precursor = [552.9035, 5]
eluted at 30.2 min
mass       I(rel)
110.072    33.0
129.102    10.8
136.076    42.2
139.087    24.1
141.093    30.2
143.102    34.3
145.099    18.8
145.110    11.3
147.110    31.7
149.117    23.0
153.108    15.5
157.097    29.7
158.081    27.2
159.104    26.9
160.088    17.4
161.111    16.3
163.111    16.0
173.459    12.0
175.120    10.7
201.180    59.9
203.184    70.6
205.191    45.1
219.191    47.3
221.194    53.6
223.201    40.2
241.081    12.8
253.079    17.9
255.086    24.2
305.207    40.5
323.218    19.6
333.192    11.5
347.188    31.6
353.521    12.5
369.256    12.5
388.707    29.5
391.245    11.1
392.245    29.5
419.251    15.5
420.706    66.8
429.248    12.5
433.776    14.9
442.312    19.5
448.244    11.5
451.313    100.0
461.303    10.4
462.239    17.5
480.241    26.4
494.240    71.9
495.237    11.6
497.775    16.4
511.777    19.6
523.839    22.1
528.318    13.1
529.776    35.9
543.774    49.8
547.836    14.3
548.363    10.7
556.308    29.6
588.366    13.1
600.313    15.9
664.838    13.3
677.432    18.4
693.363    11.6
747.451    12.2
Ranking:
  [+304.2054]-NHHM[+15.9949]FVLEQEEYK[+304.2054]K[+304.2054], 0.99
Mods: an iTRAQ 8-plex tag on the N-terminus, oxidation on M4, an iTRAQ 8-plex tag on K13 and an iTRAQ 8-plex tag on K14
Formula: C103[13C]21H194N31[15N]3O34S
Error: -0.8 ppm
Backbone bonds with an ion: 12 of 13
Peak assignments:
y1 451.313
y2++ 442.312
y3++ 523.839
y4++ 588.366
b1 419.251
b2 556.308
b3 693.363
b3++ 347.188
b4++ 420.706
b5++ 494.240
b6++ 543.774
b7++ 600.313
b8++ 664.838
a2 528.318
imm. H 110.072
imm. Y 136.076

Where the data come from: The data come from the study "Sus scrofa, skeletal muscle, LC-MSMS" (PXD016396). Sample organism: Sus scrofa domesticus. Sample details: run type: fraction series; strain: Duroc x Landrace x Large White crossbred; material: longissimus dorsi skeletal muscle; multiplexed diets: control (1.31% lysine), lysine deficiency (0.83% lysine), lysine rescue, pooled reference; fraction: 10. Proteins were cut into peptides with trypsin. These are HCD spectra acquired on Orbitrap Fusion.